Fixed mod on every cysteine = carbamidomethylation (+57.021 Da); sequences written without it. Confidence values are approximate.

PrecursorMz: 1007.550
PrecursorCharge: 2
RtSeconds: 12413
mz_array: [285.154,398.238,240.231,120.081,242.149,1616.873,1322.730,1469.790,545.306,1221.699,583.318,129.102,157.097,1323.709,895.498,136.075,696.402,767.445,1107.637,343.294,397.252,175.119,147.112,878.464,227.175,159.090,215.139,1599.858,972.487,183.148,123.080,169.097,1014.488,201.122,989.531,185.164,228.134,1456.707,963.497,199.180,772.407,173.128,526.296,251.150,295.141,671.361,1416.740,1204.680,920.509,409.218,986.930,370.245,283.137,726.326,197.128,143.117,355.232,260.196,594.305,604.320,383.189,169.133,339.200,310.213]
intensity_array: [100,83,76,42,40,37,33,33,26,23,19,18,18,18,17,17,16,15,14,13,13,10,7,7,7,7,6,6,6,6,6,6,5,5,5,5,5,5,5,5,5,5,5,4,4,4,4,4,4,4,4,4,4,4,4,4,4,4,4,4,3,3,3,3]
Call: [Carbamyl]-LQIFFTNVIQALGEHLK
Assignment confidence: fairly high, 90%
Mods: carbamylation on the N-terminus; Chemical formula: C94H148N24O25; Protein match: Cyclin-C (CCNC, P24863); Species: Homo sapiens; Residues whose order the peaks leave open: N7-I9
Interpreted peaks: 120.081: F immonium, 129.102: a1, 147.112: y1, 157.097: b1, 242.149: int. QI, 251.150: int. HL, 260.196: y2, 285.154: b2, 295.141: int. FF, 370.245: a3, 397.252: y3, 398.238: b3, 526.296: y4, 545.306: b4, 583.318: y5, 696.402: y6, 767.445: y7, 878.464: y8-NH3, 895.498: y8, 920.509: y16-H2O²⁺, 1221.699: y11, 1322.730: y12, 1599.858: b14-H2O, 1616.873: y14

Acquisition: The sample was sourced from Homo sapiens. The proteins underwent trypsin digestion. These are HCD spectra.